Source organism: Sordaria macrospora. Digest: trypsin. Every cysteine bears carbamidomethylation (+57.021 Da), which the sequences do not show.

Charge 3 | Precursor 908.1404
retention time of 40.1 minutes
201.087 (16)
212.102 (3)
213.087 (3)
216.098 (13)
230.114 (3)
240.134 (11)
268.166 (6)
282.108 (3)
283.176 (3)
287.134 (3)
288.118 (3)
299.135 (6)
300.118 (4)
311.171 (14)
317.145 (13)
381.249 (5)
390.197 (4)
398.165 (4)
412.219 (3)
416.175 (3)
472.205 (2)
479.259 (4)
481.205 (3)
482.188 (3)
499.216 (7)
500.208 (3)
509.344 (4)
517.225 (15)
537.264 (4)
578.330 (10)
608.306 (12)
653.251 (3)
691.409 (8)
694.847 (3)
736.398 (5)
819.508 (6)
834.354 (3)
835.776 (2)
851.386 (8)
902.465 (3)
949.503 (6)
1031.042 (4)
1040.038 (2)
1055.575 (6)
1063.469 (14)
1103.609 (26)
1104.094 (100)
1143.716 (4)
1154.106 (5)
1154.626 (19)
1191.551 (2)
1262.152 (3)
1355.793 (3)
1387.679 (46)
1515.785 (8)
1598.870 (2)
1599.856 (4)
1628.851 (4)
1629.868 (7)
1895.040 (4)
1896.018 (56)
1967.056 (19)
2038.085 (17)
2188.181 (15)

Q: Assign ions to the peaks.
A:
1896.018  y17
1387.679  y12
1103.609  y21++
1967.056  y18
2038.085  y19
201.087  b2
517.225  b5
2188.181  y21-H2O
1063.469  y9
311.171  internal PAAA
216.098  internal SQ
317.145  internal SQT
608.306  y5
240.134  internal PAA
1515.785  y13
851.386  y7
1629.868  y14 isotope
499.216  b5-H2O
299.135  internal SQT-H2O
268.166  internal PAV
381.249  internal PAVI
1154.106  y22++
537.264  y4
1628.851  y14
398.165  b4-H2O
479.259  internal PAAAPA
390.197  y3
509.344  internal PAVIK
230.114  internal QT
288.118  b3
212.102  internal QT-H2O
416.175  b4
213.087  internal PD
834.354  y7-NH3
902.465  precursor-NH3+++
1191.551  y10

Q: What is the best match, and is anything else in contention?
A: AESQTPAAAPAVIKPVKPDQDAFNEK
Match probability: 99%

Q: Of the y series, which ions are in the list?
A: y3, y4, y5, y7, y9, y10, y12, y13, y14, y17, y18, y19, y21 and y22.

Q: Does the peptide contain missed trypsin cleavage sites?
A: None.